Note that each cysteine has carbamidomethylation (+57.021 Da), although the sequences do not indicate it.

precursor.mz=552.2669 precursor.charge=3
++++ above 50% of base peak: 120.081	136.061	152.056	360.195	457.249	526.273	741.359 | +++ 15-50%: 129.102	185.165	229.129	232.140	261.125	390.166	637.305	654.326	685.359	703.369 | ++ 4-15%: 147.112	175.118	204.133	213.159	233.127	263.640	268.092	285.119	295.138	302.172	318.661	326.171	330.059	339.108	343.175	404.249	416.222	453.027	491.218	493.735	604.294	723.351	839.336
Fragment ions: 175.118 y1; 232.140 y2; 457.249 y4; 229.129 y4++; 839.336 y7; 213.159 b2; 360.195 b3; 703.369 b6; 343.175 y3-NH3; 526.273 y5-H3PO4; 263.640 y5-H3PO4++; 654.326 y6-H3PO4; 741.359 y7-H3PO4; 685.359 b6-H2O; 185.165 a2; 261.125 internal-M[+15.9949]L; 302.172 internal-TLS; 390.166 internal-M[+15.9949]LE; 491.218 internal-M[+15.9949]LET
Proposed sequence: LVM[+15.9949]LETLSQS[+79.9663]PQGR - almost certain, 99%
PTMs: oxidation on M3 and phosphorylation on S10; Formula: C66H116N19O26PS; Calculated monoisotopic mass: 1653.7797 Da; Precursor mass error: -0.5 ppm; Intensity explained: 57%; Backbone bonds with an ion: 7 of 13; From protein: Poly(rC)-binding protein 1 (PCBP1, Q15365); Location: 164-177

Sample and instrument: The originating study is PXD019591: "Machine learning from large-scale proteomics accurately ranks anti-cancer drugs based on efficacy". Species: Homo sapiens. Sample details: material: cancer cell line. The sample was digested using trypsin. The instrument was Q Exactive Plus.